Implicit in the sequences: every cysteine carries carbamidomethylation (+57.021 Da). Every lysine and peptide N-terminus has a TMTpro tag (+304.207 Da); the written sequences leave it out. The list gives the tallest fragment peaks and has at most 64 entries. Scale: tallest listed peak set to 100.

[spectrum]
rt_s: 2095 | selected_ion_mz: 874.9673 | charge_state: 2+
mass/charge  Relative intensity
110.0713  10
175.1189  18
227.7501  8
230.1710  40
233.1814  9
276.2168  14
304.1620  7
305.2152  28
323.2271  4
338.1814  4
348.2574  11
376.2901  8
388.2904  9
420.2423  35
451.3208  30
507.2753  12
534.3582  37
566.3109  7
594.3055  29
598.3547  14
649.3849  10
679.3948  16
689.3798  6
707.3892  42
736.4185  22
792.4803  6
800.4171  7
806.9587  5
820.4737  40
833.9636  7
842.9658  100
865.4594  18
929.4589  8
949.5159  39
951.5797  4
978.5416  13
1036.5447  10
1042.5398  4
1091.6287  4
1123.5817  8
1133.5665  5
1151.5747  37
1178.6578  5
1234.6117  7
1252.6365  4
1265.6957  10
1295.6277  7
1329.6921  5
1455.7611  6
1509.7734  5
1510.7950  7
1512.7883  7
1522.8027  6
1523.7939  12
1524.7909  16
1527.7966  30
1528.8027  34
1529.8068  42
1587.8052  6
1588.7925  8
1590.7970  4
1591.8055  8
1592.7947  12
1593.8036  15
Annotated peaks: tag ion at 305.22, b1 at 420.24, y1 at 451.32, b2 at 507.28, y2-CH4SO at 534.36, a3 at 566.31, b3 at 594.31, y2 at 598.35, y3-CH4SO at 649.38, a4 at 679.39, b4-H2O at 689.38, b4 at 707.39, y4-CH4SO at 736.42, a5 at 792.48, y4 at 800.42, b5 at 820.47, prec-CH4SO²⁺ at 842.97, y5-CH4SO at 865.46, y5 at 929.46, b6 at 949.52, y6-CH4SO at 978.54, b7 at 1036.54, y6 at 1042.54, y7-CH4SO at 1091.63, a8 at 1123.58, b8-H2O at 1133.57, b8 at 1151.57, y8-CH4SO at 1178.66, b9-CH4SO at 1234.61, y9-CH4SO at 1265.70, y9 at 1329.69
Sequence: DSSLLESDM(ox)K
ID confidence: very high
Modifications: oxidation on M9 | Calculated mass: 1747.9159 Da | Taxon: Homo sapiens | Neutral mass: 1747.920 Da | Stretches of unproven order: none

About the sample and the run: Organism of origin: Homo sapiens. Sample conditions: material: cells. The proteins had been digested by trypsin. Which fragmentation method? HCD.